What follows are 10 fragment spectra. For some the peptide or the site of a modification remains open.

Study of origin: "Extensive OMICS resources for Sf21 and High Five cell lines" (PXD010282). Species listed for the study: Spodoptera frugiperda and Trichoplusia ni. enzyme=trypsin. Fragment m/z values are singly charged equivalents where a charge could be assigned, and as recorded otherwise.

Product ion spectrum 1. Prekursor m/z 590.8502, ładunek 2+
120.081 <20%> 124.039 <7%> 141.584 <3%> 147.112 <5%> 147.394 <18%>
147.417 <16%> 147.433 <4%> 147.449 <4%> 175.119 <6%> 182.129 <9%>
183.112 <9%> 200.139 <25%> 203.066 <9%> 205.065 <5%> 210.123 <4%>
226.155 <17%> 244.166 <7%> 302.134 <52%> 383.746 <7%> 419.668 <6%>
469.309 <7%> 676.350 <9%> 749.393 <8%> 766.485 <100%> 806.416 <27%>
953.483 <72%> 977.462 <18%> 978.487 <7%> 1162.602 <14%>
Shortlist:
  SDVIPSIPKPK 50%
  SDVIPSLPKPK 50%
The sequence fits with Ile and with Leu.
Precursor neutral mass: 1179.686 Da
Explained peaks (top candidate): y7 at 766.485, b3 at 302.134, y2-H2O at 226.155, b2 at 203.066, y2 at 244.166, y7++ at 383.746, y4 at 469.309, y1 at 147.112

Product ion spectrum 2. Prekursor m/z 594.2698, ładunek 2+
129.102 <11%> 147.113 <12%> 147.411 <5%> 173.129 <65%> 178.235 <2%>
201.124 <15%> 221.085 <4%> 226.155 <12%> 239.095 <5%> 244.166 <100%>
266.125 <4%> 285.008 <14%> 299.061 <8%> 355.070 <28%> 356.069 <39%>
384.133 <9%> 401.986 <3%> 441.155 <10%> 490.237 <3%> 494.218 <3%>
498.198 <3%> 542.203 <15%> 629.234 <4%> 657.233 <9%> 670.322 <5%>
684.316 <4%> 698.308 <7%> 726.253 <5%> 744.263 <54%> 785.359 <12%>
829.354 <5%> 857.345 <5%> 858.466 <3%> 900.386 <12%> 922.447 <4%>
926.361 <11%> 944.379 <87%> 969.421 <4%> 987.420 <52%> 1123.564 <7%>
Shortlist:
  SLSDTGHMDPK 99%
Cleavages seen: 8 of 10
Protein: Serine/threonine-protein phosphatase PGAM5, mitochondrial (LOC113493482, A0A7E5VGB3)
Precursor neutral mass: 1186.525 Da
Explained peaks: y2 at 244.166, b9 at 944.379, a2 at 173.129, y9 at 987.420, b2 at 201.124, y1 at 147.113, y2-H2O at 226.155, y8 at 900.386, y7 at 785.359, b9-H2O at 926.361, y1-H2O at 129.102, internal-GHMD at 441.155, internal-HMD at 384.133, b7 at 698.308, b8 at 829.354, y6 at 684.316, y9-H2O at 969.421, y4 at 490.237, y9++ at 494.218

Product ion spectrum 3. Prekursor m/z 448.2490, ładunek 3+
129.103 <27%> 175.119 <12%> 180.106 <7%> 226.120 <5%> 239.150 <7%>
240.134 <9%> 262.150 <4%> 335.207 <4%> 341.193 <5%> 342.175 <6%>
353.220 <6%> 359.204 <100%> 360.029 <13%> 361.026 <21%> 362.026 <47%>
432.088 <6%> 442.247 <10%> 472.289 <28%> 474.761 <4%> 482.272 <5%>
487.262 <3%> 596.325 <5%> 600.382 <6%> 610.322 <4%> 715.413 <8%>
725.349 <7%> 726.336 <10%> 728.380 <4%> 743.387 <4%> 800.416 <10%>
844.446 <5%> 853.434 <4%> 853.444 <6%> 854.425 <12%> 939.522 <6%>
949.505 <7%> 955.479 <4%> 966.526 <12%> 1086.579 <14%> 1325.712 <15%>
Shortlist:
  QKLEEDKLPSR 99%
Cleavages seen: 8 of 10
Precursor neutral mass: 1341.725 Da
Explained peaks: y3 at 359.204, y4 at 472.289, y9 at 1086.579, b7-NH3 at 854.425, b8-H2O at 966.526, y1 at 175.119, prec-H2O+++ at 442.247, b6-NH3 at 726.336, b2-NH3 at 240.134, y6 at 715.413, b2-H2O at 239.150, y3++ at 180.106, b6-H2O at 725.349, y3-NH3 at 342.175, b3-NH3 at 353.220, b7-H2O at 853.444, y5 at 600.382, y7 at 844.446, y3-H2O at 341.193, y8-H2O at 955.479, y2 at 262.150, b5-H2O at 610.322

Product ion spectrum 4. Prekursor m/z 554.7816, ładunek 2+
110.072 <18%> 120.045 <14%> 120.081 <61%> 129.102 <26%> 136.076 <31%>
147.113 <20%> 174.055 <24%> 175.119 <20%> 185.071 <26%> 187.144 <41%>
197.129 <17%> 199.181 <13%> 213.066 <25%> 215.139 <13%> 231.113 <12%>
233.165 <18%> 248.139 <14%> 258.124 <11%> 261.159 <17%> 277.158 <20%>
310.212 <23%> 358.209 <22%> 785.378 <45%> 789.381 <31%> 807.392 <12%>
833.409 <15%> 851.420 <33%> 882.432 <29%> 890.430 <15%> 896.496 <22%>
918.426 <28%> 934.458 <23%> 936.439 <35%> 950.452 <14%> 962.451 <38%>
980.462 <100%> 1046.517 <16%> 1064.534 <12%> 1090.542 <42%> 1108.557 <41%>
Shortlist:
  KM(ox)SEIELDK 45%
  KM(ox)LTEDEVK 15%
  another sequence or form 40%
Another sequence also explains some of the peaks.
Precursor neutral mass: 1107.549 Da
Explained peaks (top candidate): y8 at 980.462, prec at 1108.557, b8 at 962.451, y1-H2O at 129.102, a8 at 934.458, y1 at 147.113, y7 at 833.409, a2 at 248.139, b2-H2O at 258.124

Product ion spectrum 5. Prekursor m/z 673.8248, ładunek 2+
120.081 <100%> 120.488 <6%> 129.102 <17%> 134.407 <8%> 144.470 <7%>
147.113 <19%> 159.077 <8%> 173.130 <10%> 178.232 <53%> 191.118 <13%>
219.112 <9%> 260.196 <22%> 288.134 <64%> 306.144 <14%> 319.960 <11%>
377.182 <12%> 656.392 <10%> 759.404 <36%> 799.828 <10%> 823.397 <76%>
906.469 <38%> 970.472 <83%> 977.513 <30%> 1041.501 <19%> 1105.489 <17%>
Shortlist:
  GTFAFSNM(ox)QSLK 99%
Cleavages seen: 6 of 11
Protein: Serine protease inhibitor 77Ba-like (LOC113499704, A0A7E5W6E1)
Precursor neutral mass: 1345.635 Da
Explained peaks: F immonium at 120.081, y8 at 970.472, y7 at 823.397, b3-H2O at 288.134, y8-CH4SO at 906.469, y2 at 260.196, y9 at 1041.501, y1 at 147.113, y1-H2O at 129.102, b3 at 306.144, internal-FA-CO at 191.118, b4 at 377.182, internal-FA at 219.112, b2 at 159.077

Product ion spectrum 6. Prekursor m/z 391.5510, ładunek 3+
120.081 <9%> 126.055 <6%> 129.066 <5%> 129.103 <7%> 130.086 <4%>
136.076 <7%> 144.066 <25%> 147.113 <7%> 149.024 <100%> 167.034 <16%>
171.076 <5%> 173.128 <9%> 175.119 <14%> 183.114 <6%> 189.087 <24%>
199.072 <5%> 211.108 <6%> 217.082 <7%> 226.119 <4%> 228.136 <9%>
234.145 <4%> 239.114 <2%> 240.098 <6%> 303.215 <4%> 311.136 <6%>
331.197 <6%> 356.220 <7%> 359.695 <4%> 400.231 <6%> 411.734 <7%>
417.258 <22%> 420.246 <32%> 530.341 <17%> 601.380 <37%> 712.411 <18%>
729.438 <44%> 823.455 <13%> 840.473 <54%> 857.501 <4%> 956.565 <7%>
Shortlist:
  DTVQQAINKR 99%
Cleavages seen: 8 of 9
Protein: Ribulose-phosphate 3-epimerase (LOC113500441, A0A7E5W8R5)
Precursor neutral mass: 1171.631 Da
Explained peaks: y7-NH3 at 840.473, y6 at 729.438, y5 at 601.380, a2 at 189.087, y3 at 417.258, y6-NH3 at 712.411, y4 at 530.341, y1 at 175.119, internal-VQ at 228.136, b2 at 217.082, y8 at 956.565, y3-NH3 at 400.231, b2-H2O at 199.072, y2 at 303.215, y7 at 857.501

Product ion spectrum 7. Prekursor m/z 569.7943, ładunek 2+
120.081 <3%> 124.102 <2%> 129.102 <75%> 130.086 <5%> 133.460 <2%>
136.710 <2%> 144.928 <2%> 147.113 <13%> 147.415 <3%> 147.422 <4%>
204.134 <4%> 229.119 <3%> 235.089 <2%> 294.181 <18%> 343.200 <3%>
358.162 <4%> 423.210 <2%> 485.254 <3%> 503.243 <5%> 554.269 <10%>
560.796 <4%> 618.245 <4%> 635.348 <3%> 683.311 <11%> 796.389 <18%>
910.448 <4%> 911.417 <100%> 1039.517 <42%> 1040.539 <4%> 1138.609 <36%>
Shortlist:
  VKDIEMEFK 99%
Cleavages seen: 7 of 8
Precursor neutral mass: 1137.574 Da
Explained peaks: y7 at 911.417, y1-H2O at 129.102, y8 at 1039.517, y6 at 796.389, y2 at 294.181, y1 at 147.113, y5 at 683.311, y4 at 554.269, y1-NH3 at 130.086, internal-DIE at 358.162, prec-H2O++ at 560.796, F immonium at 120.081, b3 at 343.200, internal-DI at 229.119, b7++ at 423.210

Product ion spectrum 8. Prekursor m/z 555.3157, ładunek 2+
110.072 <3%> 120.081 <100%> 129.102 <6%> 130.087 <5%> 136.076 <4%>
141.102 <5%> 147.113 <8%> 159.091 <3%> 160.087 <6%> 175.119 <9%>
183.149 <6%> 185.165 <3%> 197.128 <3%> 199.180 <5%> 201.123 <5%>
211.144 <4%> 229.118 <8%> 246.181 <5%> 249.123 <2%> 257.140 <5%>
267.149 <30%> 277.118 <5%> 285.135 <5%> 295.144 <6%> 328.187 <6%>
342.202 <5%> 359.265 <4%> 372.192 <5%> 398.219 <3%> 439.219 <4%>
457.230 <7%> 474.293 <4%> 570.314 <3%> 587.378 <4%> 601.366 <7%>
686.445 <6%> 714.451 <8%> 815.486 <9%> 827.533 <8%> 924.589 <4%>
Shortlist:
  FFEVLDLVK 99%
Cleavages seen: 7 of 8
Precursor neutral mass: 1108.617 Da
Explained peaks: F immonium at 120.081, a2 at 267.149, y7 at 815.486, y1 at 147.113, internal-EV at 229.118, internal-EVLD at 457.230, y1-H2O at 129.102, b2 at 295.144, y6 at 686.445, internal-VLD at 328.187, internal-EVL at 342.202, internal-EV-CO at 201.123, y2 at 246.181, y1-NH3 at 130.087, internal-FE at 277.118, y3 at 359.265, y4 at 474.293, y5 at 587.378, internal-FE-CO at 249.123

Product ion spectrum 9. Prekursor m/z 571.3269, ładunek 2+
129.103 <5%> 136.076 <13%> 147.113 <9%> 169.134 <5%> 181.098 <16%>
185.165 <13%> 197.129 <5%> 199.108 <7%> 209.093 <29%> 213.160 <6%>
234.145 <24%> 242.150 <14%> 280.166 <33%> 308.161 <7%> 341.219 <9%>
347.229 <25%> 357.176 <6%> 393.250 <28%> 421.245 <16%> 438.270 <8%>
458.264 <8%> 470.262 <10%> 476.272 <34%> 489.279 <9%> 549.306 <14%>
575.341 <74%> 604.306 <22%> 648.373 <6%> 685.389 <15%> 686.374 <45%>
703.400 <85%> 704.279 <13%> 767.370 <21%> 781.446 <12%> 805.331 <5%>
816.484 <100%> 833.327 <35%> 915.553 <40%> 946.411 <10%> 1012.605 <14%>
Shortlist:
  EPVLQVELSK 99%
Cleavages seen: 9 of 9
Protein: Uncharacterized protein DDB_G0284459-like isoform X1 (LOC113502792, A0A7E5WHX9)
Precursor neutral mass: 1140.639 Da
Explained peaks: y7 at 816.484, y6 at 703.400, y5 at 575.341, y6-NH3 at 686.374, y8 at 915.553, y4 at 476.272, b2-H2O at 209.093, y3 at 347.229, y2 at 234.145, b4-H2O at 421.245, y6-H2O at 685.389, y9 at 1012.605, internal-LQ at 242.150, b5-H2O at 549.306, internal-VL-CO at 185.165, internal-LQVE at 470.262, y1 at 147.113, internal-VLQ at 341.219, internal-PVLQ at 438.270, y4-H2O at 458.264, b3-H2O at 308.161, a2 at 199.108, internal-QVE at 357.176, internal-VL at 213.160, b6-H2O at 648.373, y1-H2O at 129.103, internal-PV-CO at 169.134, internal-PV at 197.129

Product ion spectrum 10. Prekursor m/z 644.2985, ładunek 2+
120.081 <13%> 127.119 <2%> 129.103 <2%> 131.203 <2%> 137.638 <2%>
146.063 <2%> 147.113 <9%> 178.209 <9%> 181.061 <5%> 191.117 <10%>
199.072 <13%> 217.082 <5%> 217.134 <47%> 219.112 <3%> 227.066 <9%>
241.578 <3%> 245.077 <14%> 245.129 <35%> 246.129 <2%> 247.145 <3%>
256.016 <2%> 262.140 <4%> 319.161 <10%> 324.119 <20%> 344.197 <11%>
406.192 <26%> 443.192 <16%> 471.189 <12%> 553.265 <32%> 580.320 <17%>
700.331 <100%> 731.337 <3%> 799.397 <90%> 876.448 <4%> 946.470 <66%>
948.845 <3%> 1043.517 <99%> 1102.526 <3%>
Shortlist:
  EDPFVFFSGDK 99%
Cleavages seen: 9 of 10
Protein: tRNA (cytosine(34)-C(5))-methyltransferase (LOC113494141, A0A7E5VIP3)
Precursor neutral mass: 1286.582 Da
Explained peaks: y6 at 700.331, y9 at 1043.517, y7 at 799.397, y8 at 946.470, internal-PF-CO at 217.134, internal-PF at 245.129, y5 at 553.265, y4 at 406.192, b3-H2O at 324.119, b2 at 245.077, F immonium at 120.081, b4-H2O at 471.189, internal-PFV at 344.197, y3 at 319.161, y1 at 147.113, b2-H2O at 227.066, a2 at 217.082, y2 at 262.140, internal-FV at 247.145, y1-H2O at 129.103